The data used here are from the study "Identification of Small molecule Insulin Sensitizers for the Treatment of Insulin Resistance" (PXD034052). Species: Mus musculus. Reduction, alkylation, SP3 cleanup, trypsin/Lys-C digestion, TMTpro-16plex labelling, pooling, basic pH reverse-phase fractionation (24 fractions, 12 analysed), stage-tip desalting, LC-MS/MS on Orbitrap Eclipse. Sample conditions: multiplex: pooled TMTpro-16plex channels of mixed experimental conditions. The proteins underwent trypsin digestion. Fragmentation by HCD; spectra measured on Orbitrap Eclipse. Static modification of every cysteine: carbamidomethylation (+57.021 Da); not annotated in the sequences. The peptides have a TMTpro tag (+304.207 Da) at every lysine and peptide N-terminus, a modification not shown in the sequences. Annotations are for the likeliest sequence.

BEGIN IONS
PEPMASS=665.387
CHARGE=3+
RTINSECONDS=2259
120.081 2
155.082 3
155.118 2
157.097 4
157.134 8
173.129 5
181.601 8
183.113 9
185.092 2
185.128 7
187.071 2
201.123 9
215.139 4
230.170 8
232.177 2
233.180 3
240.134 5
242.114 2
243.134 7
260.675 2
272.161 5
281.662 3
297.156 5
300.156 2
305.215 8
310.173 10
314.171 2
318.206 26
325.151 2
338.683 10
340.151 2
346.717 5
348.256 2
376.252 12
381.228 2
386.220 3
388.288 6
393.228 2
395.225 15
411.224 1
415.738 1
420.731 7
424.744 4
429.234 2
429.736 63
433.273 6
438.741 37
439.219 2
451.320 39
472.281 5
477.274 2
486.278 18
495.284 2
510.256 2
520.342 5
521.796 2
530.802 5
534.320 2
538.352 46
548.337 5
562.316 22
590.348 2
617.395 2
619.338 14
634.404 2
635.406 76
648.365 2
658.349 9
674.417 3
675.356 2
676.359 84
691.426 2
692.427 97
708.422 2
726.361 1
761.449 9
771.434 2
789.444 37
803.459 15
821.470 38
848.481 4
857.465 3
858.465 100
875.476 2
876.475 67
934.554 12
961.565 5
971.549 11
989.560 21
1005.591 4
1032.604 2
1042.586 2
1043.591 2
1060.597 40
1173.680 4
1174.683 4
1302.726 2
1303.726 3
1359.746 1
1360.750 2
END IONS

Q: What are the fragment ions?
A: {"y1": 451.320, "y2": 538.352, "y3": 635.406, "y3 2+": 318.206, "y4": 692.427, "y4 2+": 346.717, "y5": 821.470, "y6": 934.554, "y7": 1005.591, "b1": 376.252, "b2": 433.273, "b3": 562.316, "b4": 619.338, "b5": 676.359, "b6": 789.444, "b7": 876.475, "b8": 989.560, "b9": 1060.597, "b10": 1173.680, "b11": 1302.726, "b12": 1359.746, "y2-H2O": 520.342, "y2-H2O 2+": 260.675, "y3-H2O": 617.395, "y4-H2O": 674.417, "y5-H2O": 803.459, "b5-H2O": 658.349, "b6-H2O": 771.434, "b7-H2O": 858.465, "b8-H2O": 971.549, "b9-H2O": 1042.586, "a1": 348.256, "a3": 534.320, "a5": 648.365, "a6": 761.449, "a7": 848.481, "a8": 961.565, "a9": 1032.604, "int(GP)": 155.082, "int(PS-CO)": 157.097, "int(LA-CO)": 157.134, "int(LS-CO)": 173.129, "int(LS-H2O)": 183.113, "int(PS)": 185.092, "int(LA)": 185.128, "int(GE)": 187.071, "int(LS)": 201.123, "int(IE-CO)": 215.139, "int(GPS)": 242.114, "int(IE)": 243.134, "int(SLA)": 272.161, "int(IEG)": 300.156, "int(AIE)": 314.171, "whole tag": 305.215, "b9-H2O M+1": 1043.591, "b10 M+1": 1174.683, "b12 M+1": 1360.750}

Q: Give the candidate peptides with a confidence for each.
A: AGEGGLSLAIEGPSK
Certainty: 0.99